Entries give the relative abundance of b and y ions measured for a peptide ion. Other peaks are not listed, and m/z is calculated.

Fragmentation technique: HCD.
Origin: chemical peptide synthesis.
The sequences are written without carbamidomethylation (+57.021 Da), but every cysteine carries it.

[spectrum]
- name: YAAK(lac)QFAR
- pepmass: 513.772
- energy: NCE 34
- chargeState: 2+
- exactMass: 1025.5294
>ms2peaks
175.1190 1000 <y1>, 235.1077 214 <b2>, 246.1561 48 <y2>, 361.2032 89 <y5++>, 393.2245 115 <y3>,
521.2831 310 <y4>, 721.3992 159 <y5>, 792.4363 496 <y6>, 863.4734 234 <y7>

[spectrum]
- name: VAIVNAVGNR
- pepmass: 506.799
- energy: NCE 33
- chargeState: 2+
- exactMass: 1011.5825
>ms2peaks
171.1128 10 <b2>, 175.1190 194 <y1>, 284.1969 479 <b3>, 289.1619 33 <y2>, 346.1833 224 <y3>,
365.2037 14 <y7++>, 457.2643 14 <y9++>, 729.4002 1000 <y7>, 913.5214 236 <y9>

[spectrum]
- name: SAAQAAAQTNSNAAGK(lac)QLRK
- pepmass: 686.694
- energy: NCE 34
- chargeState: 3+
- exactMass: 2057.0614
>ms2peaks
147.1128 370 <y1>, 159.0764 363 <b2>, 230.1135 234 <b3>, 303.2139 92 <y2>, 500.2463 83 <b6>,
544.3566 116 <y4>, 571.2834 79 <b7>, 680.3706 299 <y12++>, 744.3999 168 <y13++>, 779.9185 352 <y14++>,
801.4941 247 <y6>, 815.4370 409 <y15++>, 850.9556 549 <y16++>, 872.5312 176 <y7>, 943.5684 139 <y8>,
1057.6113 188 <y9>, 1115.5076 1000 <b12>, 1144.6433 172 <y10>, 1186.5447 180 <b13>, 1258.6863 244 <y11>,
1359.7339 205 <y12>

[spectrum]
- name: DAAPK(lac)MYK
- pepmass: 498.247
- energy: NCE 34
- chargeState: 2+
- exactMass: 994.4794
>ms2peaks
147.1128 119 <y1>, 187.0713 1000 <b2>, 258.1085 70 <b3>, 310.1761 95 <y2>, 369.6964 518 <y5++>,
405.2149 83 <y6++>, 441.2166 180 <y3>, 641.3327 161 <y4>, 738.3855 806 <y5>, 809.4226 239 <y6>

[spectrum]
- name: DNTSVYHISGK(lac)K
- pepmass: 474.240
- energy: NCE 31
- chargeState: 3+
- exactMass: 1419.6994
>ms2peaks
147.1128 272 <y1>, 230.0771 489 <b2>, 302.6869 68 <y5++>, 331.1248 56 <b3>, 347.2289 45 <y2>,
371.2163 540 <y6++>, 404.2504 220 <y3>, 452.7480 902 <y7++>, 465.7194 16 <b8++>, 491.2824 1000 <y4>,
502.2822 599 <y8++>, 545.7982 620 <y9++>, 596.3220 621 <y10++>, 604.3665 639 <y5>, 653.3435 34 <y11++>,
741.4254 311 <y6>, 817.3475 5 <b7>, 904.4887 222 <y7>, 1003.5571 59 <y8>, 1074.4851 10 <b10>,
1090.5891 14 <y9>

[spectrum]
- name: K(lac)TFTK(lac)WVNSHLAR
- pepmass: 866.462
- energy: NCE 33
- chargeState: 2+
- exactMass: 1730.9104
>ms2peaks
175.1190 444 <y1>, 246.1561 191 <y2>, 302.1711 293 <b2>, 359.2401 114 <y3>, 449.2395 229 <b3>,
496.2990 106 <y4>, 583.3311 93 <y5>, 697.3740 504 <y6>, 796.4424 419 <y7>, 982.5217 1000 <y8>,
1182.6378 436 <y9>, 1283.6855 400 <y10>, 1430.7539 466 <y11>, 1531.8016 170 <y12>

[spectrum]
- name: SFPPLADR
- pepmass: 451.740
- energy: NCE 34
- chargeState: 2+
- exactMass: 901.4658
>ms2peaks
175.1190 492 <y1>, 235.1077 180 <b2>, 286.1635 503 <y5++>, 334.6899 591 <y6++>, 361.1830 159 <y3>,
474.2671 215 <y4>, 571.3198 1000 <y5>, 668.3726 579 <y6>

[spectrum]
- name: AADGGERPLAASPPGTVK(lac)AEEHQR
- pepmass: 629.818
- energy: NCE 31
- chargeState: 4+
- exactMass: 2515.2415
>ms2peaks
143.0815 781 <b2>, 175.1190 152 <y1>, 220.6219 7 <y3++>, 258.1085 142 <b3>, 285.1432 25 <y4++>,
303.1775 72 <y2>, 315.1299 62 <b4>, 329.1512 13 <b7++>, 349.6645 55 <y5++>, 372.1514 2 <b5>,
377.6776 30 <b8++>, 385.1830 117 <y6++>, 434.2196 50 <b9++>, 440.2365 110 <y3>, 441.8932 41 <y11+++>,
469.7382 60 <b10++>, 474.2442 341 <y12+++>, 485.2411 142 <y7++>, 503.2548 49 <y13+++>, 505.2567 13 <b11++>,
534.7753 46 <y8++>, 548.7727 8 <b12++>, 569.2791 204 <y4>, 585.2991 35 <y9++>, 597.2991 9 <b13++>,
613.8098 39 <y10++>, 645.8255 24 <b14++>, 657.2951 69 <b7>, 662.3362 458 <y11++>, 672.6922 15 <y18+++>,
674.3362 20 <b15++>, 698.3217 129 <y5>, 710.8626 1000 <y12++>, 734.7136 50 <y20+++>, 753.7207 137 <y21+++>,
754.3786 136 <y13++>, 769.3588 287 <y6>, 789.8972 59 <y14++>, 792.0630 258 <y22+++>, 815.7421 79 <y23+++>,
825.4157 21 <y15++>, 867.4319 134 <b9>, 938.4690 84 <b10>, 969.4749 229 <y7>, 1009.5061 41 <b11>,
1068.5432 132 <y8>, 1096.5382 79 <b12>, 1169.5909 29 <y9>, 1226.6124 65 <y10>, 1290.6437 3 <b14>,
1323.6652 129 <y11>, 1420.7179 28 <y12>, 1507.7500 12 <y13>

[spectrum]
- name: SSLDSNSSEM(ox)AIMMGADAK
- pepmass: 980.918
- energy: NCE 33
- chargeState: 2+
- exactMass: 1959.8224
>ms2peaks
147.1128 686 <y1>, 218.1499 531 <y2>, 461.2354 817 <y5>, 592.2759 733 <y6>, 723.3164 1000 <y7>,
937.4025 318 <y18++>

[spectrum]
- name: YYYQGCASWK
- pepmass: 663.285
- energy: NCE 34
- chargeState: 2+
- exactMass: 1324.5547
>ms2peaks
147.1128 1000 <y1>, 327.1339 283 <b2>, 333.1921 82 <y2>, 420.2242 175 <y3>, 491.2613 77 <y4>,
651.2919 53 <y5>, 708.3134 492 <y6>, 836.3719 139 <y7>, 999.4353 383 <y8>

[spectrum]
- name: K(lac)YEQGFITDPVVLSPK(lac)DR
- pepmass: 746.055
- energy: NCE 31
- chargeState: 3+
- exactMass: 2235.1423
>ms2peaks
175.1190 569 <y1>, 290.1459 121 <y2>, 294.1610 106 <y4++>, 364.1867 96 <b2>, 413.1925 177 <b6++>,
443.7533 15 <y7++>, 469.7345 36 <b7++>, 490.2620 25 <y3>, 520.2584 88 <b8++>, 541.8138 124 <y9++>,
577.7719 25 <b9++>, 587.3148 428 <y4>, 599.3273 474 <y10++>, 621.2878 103 <b4>, 626.2982 352 <b10++>,
674.3468 1000 <y5>, 678.3093 256 <b5>, 725.3666 84 <b12++>, 787.4308 655 <y6>, 825.3777 227 <b6>,
872.4674 34 <y15++>, 886.4993 678 <y7>, 938.4618 117 <b7>, 985.5677 268 <y8>, 1018.5204 44 <y17++>,
1082.6205 233 <y9>, 1154.5364 76 <b9>, 1197.6473 24 <y10>, 1251.5892 28 <b10>, 1350.6576 9 <b11>

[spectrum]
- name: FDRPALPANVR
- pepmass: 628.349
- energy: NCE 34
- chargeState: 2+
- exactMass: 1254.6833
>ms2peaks
175.1190 981 <y1>, 263.1026 460 <b2>, 274.1874 53 <y2>, 388.2303 35 <y3>, 419.2037 385 <b3>,
419.2507 57 <y8++>, 497.3012 860 <y9++>, 556.3202 298 <y5>, 587.2936 85 <b5>, 669.4042 92 <y6>,
700.3777 357 <b6>, 740.4413 63 <y7>, 837.4941 1000 <y8>, 868.4676 69 <b8>, 982.5105 196 <b9>,
1081.5789 75 <b10>

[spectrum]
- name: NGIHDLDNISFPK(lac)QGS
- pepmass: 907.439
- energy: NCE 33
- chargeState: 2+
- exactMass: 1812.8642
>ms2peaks
106.0499 68 <y1>, 163.0713 21 <y2>, 172.0717 74 <b2>, 285.1557 89 <b3>, 291.1299 208 <y3>,
422.2146 323 <b4>, 491.2460 167 <y4>, 537.2416 461 <b5>, 588.2988 1000 <y5>, 650.3256 337 <b6>,
662.3200 31 <b12++>, 735.3672 127 <y6>, 762.3781 19 <b13++>, 765.3526 442 <b7>, 765.3652 442 <y13++>,
879.3955 762 <b8>, 992.4796 632 <b9>, 1079.5116 265 <b10>, 1164.5531 42 <y10>, 1226.5801 246 <b11>,
1323.6328 46 <b12>, 1523.7489 38 <b13>